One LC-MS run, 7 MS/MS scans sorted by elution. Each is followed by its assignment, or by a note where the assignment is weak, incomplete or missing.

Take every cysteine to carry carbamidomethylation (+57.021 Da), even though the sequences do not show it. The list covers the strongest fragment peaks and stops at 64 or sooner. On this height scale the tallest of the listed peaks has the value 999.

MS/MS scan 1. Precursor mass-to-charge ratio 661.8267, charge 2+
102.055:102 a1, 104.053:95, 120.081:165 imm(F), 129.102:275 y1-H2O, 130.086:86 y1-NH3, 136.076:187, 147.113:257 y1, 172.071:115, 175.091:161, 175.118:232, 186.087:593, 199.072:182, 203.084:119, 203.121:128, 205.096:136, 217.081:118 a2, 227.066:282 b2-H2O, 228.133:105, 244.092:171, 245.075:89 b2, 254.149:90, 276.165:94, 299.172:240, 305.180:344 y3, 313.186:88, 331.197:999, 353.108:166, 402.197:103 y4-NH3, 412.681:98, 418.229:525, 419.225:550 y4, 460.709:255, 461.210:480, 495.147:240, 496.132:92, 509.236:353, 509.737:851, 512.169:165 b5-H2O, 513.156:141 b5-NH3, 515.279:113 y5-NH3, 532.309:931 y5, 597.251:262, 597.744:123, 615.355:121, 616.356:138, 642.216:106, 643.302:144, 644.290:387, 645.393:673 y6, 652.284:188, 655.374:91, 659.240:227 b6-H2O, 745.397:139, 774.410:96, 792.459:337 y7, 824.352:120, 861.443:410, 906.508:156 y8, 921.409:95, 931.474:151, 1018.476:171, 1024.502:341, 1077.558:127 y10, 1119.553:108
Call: EDGNNFILNGTK picked at isotope +1 99%
Intensity explained: 34%

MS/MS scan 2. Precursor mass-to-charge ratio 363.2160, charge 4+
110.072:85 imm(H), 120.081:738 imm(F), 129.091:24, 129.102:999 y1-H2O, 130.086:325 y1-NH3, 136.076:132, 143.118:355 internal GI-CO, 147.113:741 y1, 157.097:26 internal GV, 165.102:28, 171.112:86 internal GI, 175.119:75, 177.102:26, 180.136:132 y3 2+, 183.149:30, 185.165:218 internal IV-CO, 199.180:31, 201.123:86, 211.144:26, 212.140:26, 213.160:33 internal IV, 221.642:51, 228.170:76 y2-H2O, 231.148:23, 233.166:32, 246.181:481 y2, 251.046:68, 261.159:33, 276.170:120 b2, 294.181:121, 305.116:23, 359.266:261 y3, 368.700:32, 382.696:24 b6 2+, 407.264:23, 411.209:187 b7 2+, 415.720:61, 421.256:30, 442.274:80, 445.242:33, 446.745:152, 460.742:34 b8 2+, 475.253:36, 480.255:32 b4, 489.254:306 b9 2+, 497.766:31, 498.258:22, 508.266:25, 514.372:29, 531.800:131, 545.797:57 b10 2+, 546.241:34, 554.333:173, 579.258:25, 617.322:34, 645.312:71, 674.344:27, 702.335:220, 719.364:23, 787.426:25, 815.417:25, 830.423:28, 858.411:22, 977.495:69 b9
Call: FKGFFHGVGIIVK picked at isotope +1 99%
Intensity explained: 71%

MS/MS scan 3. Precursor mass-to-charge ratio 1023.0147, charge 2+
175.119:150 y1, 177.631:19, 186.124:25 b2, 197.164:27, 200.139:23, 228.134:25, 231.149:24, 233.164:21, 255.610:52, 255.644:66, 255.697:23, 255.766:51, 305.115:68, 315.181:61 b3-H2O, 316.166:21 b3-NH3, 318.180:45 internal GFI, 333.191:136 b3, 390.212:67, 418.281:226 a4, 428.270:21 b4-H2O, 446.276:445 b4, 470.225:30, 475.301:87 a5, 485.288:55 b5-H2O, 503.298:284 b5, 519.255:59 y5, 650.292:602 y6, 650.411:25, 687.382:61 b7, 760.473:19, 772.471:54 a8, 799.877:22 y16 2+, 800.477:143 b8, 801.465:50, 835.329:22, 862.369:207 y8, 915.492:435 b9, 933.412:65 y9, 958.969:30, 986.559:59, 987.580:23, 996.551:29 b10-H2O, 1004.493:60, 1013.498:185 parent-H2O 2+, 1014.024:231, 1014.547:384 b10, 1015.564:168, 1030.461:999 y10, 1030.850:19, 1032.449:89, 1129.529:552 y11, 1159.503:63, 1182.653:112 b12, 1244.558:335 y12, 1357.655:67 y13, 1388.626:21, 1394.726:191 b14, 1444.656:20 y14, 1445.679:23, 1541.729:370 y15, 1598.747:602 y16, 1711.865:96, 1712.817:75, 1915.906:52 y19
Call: KGFIGPSIDVPAPDMGTGER picked at isotope +1 99%
Intensity explained: 82%

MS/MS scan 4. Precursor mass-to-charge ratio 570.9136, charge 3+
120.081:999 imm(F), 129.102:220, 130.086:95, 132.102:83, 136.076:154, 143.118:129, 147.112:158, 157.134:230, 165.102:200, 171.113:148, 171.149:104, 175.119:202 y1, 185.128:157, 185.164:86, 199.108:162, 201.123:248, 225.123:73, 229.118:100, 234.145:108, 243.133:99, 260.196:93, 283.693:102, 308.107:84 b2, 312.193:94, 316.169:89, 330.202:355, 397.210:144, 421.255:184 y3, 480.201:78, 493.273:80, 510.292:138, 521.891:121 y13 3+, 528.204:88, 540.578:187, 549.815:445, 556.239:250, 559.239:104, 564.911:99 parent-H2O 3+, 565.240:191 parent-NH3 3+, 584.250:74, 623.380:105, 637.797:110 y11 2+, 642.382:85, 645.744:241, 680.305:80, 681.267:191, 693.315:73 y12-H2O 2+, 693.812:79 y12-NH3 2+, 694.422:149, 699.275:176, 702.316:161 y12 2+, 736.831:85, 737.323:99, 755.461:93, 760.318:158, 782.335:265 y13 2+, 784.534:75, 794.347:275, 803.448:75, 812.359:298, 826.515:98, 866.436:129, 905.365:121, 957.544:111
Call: FCELAVQTGMDVFR, carrying a calcium ion in place of two protons (+37.947 Da) at an undetermined site 25%

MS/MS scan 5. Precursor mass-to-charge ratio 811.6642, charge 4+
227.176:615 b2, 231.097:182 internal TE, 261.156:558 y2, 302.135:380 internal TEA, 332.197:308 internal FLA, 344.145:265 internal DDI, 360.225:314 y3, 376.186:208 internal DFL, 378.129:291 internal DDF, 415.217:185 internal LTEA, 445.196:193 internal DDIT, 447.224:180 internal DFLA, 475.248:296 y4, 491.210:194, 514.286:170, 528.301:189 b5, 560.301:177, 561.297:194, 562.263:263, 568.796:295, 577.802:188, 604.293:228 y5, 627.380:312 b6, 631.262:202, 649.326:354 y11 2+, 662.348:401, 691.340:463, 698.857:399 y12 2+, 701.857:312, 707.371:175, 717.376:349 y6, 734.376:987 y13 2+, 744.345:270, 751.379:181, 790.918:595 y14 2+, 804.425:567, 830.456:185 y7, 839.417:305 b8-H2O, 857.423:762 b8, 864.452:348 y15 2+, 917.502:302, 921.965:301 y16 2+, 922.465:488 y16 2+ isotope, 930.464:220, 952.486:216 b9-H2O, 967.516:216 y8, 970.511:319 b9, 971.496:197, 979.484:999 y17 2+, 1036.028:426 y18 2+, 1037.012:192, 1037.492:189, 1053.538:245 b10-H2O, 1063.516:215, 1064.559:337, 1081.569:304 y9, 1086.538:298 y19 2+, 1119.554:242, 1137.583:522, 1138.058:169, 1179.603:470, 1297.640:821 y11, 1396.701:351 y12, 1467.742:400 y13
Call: ILTEAVDDITTIDDFLAVSENHILEDVNK picked at isotope +1 99%
Intensity explained: 67%

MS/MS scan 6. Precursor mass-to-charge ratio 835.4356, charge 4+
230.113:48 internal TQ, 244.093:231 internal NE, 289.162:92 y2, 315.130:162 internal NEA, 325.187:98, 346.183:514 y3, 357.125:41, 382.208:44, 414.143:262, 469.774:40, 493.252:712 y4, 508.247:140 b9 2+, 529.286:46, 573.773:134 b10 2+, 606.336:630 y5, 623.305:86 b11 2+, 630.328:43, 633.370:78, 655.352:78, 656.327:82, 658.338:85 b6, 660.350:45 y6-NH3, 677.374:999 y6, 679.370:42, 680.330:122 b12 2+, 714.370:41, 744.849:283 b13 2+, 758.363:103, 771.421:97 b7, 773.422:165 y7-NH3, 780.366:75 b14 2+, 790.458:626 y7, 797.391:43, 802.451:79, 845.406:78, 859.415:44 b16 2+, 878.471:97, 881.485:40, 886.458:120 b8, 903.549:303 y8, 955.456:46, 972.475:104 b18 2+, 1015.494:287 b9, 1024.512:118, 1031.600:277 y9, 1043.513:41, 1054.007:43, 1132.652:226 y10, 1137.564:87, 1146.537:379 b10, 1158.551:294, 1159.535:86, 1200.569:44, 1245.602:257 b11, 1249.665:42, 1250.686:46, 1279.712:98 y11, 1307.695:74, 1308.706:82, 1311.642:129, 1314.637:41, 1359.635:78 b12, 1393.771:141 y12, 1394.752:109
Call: LASEKELDEMVNEATGP[Oxidation]INFTQLLALFGNR picked at isotope +2 90%
Intensity explained: 74%

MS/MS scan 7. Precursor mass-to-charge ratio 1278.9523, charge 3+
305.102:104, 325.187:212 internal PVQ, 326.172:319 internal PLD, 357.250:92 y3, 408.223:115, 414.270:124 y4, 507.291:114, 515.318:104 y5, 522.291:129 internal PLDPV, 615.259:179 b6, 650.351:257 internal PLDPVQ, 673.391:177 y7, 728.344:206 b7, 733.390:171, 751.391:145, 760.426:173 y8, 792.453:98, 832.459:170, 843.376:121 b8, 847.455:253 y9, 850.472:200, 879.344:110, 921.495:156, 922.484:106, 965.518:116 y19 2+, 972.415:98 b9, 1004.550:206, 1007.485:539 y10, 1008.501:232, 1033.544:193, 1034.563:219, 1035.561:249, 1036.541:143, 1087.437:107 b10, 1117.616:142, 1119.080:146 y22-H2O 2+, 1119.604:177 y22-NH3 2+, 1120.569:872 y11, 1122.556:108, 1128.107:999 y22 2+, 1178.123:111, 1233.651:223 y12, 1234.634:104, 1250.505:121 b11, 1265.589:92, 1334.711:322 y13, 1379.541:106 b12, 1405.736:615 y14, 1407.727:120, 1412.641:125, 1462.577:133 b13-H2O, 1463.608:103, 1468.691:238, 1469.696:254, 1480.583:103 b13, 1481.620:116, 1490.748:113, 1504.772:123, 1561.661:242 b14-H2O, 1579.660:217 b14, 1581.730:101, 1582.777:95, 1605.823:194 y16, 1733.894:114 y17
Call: GAEVEEIDEDYETVPLDPVQTVATILCSSGTTGLPK picked at isotope +1 99%
Intensity explained: 62%

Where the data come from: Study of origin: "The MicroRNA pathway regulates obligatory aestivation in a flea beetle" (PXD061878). The material is from Psylliodes chrysocephalus. Enzymatic digestion was performed using trypsin. Run on Q Exactive, fragmented with HCD.